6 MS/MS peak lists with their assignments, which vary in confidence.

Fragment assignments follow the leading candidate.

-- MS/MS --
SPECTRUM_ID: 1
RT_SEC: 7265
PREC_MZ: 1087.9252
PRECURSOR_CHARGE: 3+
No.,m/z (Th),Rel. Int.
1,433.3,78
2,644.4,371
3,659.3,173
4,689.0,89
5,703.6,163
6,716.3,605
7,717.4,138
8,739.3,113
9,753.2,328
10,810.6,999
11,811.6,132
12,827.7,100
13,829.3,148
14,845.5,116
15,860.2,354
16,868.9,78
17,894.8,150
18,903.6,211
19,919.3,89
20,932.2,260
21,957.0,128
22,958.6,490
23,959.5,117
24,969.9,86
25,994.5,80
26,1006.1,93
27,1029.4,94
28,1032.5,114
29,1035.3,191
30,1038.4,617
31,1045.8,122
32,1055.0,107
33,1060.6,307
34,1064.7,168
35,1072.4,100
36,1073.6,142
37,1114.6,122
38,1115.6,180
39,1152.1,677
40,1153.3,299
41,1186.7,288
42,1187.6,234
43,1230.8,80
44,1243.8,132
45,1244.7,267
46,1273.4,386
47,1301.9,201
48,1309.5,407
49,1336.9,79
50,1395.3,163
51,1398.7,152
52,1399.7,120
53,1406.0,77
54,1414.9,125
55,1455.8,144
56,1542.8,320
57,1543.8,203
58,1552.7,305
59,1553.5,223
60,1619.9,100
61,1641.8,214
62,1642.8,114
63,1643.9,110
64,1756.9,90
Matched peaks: {"y2": 433.3, "b4": 644.4, "b9^2+": 703.6, "y5": 716.3, "y5 isotope": 717.4, "b10^2+": 753.2, "b11^2+": 810.6, "y6": 845.5, "b12^2+": 860.2, "b13^2+": 903.6, "b14^2+": 932.2, "y7": 958.6, "y7 isotope": 959.5, "b16^2+": 1038.4, "y18^2+": 1045.8, "y8": 1073.6, "b6": 1114.6, "b18^2+": 1152.1, "y9": 1186.7, "y9 isotope": 1187.6, "y20-18^2+": 1243.8, "b20^2+": 1273.4, "b21^2+": 1301.9, "y21^2+": 1309.5, "y23^2+": 1395.3, "y11": 1398.7, "y11 isotope": 1399.7, "b23^2+": 1414.9, "y12": 1455.8, "y13": 1542.8, "y13 isotope": 1543.8, "b11": 1619.9, "y14": 1641.8, "y14 isotope": 1642.8, "y15": 1756.9}
First choice: [+229.1629]-LEGDLK[+229.1629]GPHVDVSGPDIDIEGPEGK[+229.1629] as its M+1 isotope
Certainty: high
Competing matches: none in contention
Cleavages seen: 17 of 24 | Protein's organism: Homo sapiens

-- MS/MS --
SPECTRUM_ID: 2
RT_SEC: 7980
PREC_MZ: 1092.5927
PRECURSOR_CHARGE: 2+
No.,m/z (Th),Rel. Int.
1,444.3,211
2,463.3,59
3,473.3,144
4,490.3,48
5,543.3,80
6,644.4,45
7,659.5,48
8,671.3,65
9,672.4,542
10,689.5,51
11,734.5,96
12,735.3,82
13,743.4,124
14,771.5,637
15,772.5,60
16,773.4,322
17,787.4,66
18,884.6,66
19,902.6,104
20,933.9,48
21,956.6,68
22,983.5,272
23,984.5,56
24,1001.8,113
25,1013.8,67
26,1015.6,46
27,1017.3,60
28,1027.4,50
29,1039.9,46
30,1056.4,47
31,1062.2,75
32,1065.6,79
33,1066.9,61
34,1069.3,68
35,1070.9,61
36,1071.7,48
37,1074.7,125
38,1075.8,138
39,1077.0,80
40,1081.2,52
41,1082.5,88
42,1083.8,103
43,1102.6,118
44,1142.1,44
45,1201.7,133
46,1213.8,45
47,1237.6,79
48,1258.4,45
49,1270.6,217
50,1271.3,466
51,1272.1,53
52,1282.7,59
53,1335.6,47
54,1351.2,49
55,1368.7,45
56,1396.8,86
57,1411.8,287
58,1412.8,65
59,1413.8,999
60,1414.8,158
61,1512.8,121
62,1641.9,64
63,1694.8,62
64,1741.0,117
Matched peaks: none
First choice: none found

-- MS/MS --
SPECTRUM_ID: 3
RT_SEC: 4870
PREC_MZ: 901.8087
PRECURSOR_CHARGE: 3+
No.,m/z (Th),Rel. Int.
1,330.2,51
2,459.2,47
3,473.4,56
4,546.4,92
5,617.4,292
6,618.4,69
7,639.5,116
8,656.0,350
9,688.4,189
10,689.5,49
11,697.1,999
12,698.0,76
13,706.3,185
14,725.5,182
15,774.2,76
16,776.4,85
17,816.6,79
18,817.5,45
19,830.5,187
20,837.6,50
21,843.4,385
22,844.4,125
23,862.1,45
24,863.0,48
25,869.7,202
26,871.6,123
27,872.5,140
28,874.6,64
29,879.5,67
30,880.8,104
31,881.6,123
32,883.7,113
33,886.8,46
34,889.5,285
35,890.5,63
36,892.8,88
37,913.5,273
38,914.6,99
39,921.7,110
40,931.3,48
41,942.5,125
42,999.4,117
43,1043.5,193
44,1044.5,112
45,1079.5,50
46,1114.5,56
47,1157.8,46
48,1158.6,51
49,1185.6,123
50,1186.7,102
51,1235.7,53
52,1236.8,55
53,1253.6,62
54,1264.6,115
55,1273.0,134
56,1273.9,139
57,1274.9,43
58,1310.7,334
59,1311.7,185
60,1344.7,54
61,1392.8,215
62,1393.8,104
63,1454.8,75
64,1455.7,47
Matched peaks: {"y5": 459.2, "b4^2+": 473.4, "y6": 546.4, "b7^2+": 639.5, "y13^2+": 656.0, "y7-18 or b2": 688.4, "b8^2+": 697.1, "y7": 706.3, "b9^2+": 725.5, "b10^2+": 774.2, "b11^2+": 830.5, "y8": 843.4, "y8 isotope": 844.4, "y17^2+": 879.5, "b13-18^2+": 921.7, "y9": 942.5, "y10": 1043.5, "y10 isotope": 1044.5, "y12-18": 1235.7, "y12": 1253.6, "b20^2+": 1264.6, "y13": 1310.7, "y13 isotope": 1311.7, "b8": 1392.8, "b8 isotope": 1393.8}
First choice: [+229.1629]-TK[+229.1629]EQFGQDGPITVHC[+57.0215]SAGVGR as its M+1 isotope
Certainty: high
Competing matches: none in contention
Cleavages seen: 12 of 20 | Protein's organism: Homo sapiens

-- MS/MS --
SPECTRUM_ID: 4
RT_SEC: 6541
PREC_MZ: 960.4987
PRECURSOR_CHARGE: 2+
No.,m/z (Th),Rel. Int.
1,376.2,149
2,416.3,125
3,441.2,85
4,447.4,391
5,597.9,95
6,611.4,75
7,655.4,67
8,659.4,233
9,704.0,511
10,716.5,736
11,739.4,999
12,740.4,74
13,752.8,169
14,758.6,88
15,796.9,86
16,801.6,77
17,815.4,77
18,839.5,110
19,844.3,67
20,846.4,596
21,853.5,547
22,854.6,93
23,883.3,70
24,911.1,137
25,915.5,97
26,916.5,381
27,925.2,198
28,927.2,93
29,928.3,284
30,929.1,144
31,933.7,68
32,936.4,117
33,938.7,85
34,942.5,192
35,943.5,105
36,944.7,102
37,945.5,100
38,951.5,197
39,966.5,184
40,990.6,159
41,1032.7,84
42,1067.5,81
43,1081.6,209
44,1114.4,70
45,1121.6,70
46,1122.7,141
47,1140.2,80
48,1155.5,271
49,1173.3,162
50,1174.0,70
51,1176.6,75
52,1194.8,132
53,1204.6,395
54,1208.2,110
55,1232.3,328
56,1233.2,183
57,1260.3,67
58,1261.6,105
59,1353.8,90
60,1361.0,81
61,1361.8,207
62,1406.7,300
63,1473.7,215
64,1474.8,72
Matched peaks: {"y1": 376.2, "y2": 447.4, "y9^2+": 597.9, "b6": 611.4, "y10^2+": 655.4, "y4": 659.4, "y11^2+": 704.0, "y5": 716.5, "y12^2+": 739.4, "y13^2+": 796.9, "b8": 839.5, "y14^2+": 846.4, "y6": 853.5, "y6 isotope": 854.6, "b9-18": 936.4, "parent-18^2+": 951.5, "y7": 966.5, "b10": 1067.5, "y8": 1081.6, "y9": 1194.8, "b11": 1204.6, "b12": 1261.6, "y11": 1406.7, "b14": 1473.7, "b14 isotope": 1474.8}
First choice: IDVDAPDIDIHGPDAK[+229.1629]
Certainty: high
Competing matches: none in contention
Cleavages seen: 13 of 15 | Protein's organism: Homo sapiens

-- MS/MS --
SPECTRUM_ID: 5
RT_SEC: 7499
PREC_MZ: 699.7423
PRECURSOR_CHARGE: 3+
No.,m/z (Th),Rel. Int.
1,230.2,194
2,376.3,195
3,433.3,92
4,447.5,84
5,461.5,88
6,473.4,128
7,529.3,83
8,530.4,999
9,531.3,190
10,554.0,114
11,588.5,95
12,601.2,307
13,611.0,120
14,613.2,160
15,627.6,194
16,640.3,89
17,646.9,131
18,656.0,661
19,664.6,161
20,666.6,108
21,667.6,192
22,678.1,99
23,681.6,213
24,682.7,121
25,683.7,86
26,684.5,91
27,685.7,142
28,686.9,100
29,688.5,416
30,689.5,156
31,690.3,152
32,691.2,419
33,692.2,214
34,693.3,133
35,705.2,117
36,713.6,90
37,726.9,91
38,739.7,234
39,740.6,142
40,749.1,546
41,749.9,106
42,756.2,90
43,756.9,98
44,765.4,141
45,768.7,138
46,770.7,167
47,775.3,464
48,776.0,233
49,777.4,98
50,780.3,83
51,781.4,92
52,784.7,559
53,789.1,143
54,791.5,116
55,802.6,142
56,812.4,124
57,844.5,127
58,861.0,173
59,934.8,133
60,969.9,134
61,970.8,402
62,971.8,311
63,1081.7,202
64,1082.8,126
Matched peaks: {"y1": 376.3, "y2": 433.3, "y3": 530.4, "y3 isotope": 531.3, "b5^2+": 554.0, "y10^2+": 588.5, "y4": 601.2, "b6^2+": 627.6, "b7^2+": 656.0, "y5": 688.5, "y5 isotope": 689.5, "b9^2+": 749.1, "b10^2+": 784.7, "y7": 844.5, "y12^2+": 861.0}
First choice: [+229.1629]-FK[+229.1629]M[+57.0215]PSFGVSAPGK[+229.1629]
Certainty: medium
Competing matches: none in contention

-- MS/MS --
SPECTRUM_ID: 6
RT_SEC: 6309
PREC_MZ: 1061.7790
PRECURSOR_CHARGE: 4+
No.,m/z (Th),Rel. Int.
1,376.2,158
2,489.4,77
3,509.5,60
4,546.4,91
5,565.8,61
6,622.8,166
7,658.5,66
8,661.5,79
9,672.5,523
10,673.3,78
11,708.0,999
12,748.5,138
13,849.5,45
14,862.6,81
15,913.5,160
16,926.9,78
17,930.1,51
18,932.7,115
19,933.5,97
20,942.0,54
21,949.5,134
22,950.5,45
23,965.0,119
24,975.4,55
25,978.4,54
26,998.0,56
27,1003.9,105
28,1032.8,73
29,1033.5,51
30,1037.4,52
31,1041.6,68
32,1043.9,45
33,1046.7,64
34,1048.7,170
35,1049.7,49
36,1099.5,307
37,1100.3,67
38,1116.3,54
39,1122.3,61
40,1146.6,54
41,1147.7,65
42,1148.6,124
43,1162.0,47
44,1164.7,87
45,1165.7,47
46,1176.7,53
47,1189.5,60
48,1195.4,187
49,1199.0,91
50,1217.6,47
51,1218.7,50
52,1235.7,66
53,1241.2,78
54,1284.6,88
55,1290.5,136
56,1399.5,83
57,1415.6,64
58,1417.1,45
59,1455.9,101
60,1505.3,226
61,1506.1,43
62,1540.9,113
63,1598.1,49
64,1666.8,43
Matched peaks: {"y1": 376.2, "y2": 489.4, "b8^2+": 509.5, "y3": 546.4, "b9^2+": 565.8, "b10^2+": 622.8, "y4": 661.5, "b11^2+": 672.5, "b12^2+": 708.0, "y5": 748.5, "b15^2+": 849.5, "y6": 862.6, "b16^2+": 913.5, "b17^2+": 942.0, "y7": 949.5, "y7 isotope": 950.5, "y9-18": 1146.6, "y9-17": 1147.7, "y9": 1164.7, "y9 isotope": 1165.7, "b21^2+": 1176.7, "y10-18": 1217.6, "y10-17": 1218.7, "y10": 1235.7, "b22^2+": 1241.2, "b25^2+": 1399.5, "b26^2+": 1455.9, "b27^2+": 1505.3, "b28^2+ or a14": 1540.9, "b29^2+": 1598.1}
First choice: [+229.1629]-STRPGSSDINVAPGEQGPDQEETNTLVANTSNSN[+0.9840]GLK[+229.1629]
Certainty: high
Competing matches: none in contention
Cleavages seen: 22 of 36 | Protein's organism: Homo sapiens

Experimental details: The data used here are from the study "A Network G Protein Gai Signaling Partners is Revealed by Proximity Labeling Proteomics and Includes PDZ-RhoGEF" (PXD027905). Sample from Homo sapiens. The peptides come from proteins digested with trypsin. Spectra were recorded on Orbitrap Fusion using CID fragmentation. Fragment masses are of low resolution, good to about 0.5 m/z.